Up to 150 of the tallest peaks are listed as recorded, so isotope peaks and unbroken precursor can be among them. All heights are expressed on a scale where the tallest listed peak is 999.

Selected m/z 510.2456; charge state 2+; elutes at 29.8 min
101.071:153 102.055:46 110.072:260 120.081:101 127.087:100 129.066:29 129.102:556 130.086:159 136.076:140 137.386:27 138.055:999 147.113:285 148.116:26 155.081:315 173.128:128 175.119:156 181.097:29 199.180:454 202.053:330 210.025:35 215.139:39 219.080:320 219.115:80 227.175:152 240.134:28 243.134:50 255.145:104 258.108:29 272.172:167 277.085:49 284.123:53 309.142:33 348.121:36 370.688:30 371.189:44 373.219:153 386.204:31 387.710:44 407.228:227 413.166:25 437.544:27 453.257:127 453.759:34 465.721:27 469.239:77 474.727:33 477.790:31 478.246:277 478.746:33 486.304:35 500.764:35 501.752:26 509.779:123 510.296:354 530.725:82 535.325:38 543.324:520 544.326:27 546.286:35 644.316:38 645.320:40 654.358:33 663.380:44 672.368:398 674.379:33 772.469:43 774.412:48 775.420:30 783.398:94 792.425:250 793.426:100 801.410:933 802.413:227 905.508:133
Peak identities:
  175.119 y1
  272.172 y2
  373.219 y3
  486.304 y4
  543.324 y5
  672.368 y6
  801.410 y7
  474.727 y8(2+)
  219.080 b2
  348.121 b3
  255.145 y2-17
  654.358 y6-18
  783.398 y7-18
  465.721 y8-18(2+)
  155.081 b2-64
  284.123 b3-64
  413.166 b4-64
  478.246 precursor-64(2+)
  102.055 immonium E
  478.746 precursor-64(2+) iso1
  544.326 y5 iso1
  802.413 y7 iso1
Shortlist:
1. AM[Oxidation]EEGLTPR (almost certain)
Mods: oxidation on M2
Calculated monoisotopic mass: 1018.4753 Da
Mass error: +1.3 ppm
Protein: Methionine--tRNA ligase, cytoplasmic (Mars1, Q68FL6)
Residues: 324-332
Organism: Mus musculus
Observed mass: 1018.477 Da
Stretches of unproven order: none

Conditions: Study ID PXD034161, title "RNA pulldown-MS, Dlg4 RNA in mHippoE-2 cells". Organism of origin: Mus musculus. Protease: trypsin. The mass spectrometer was Q Exactive HF.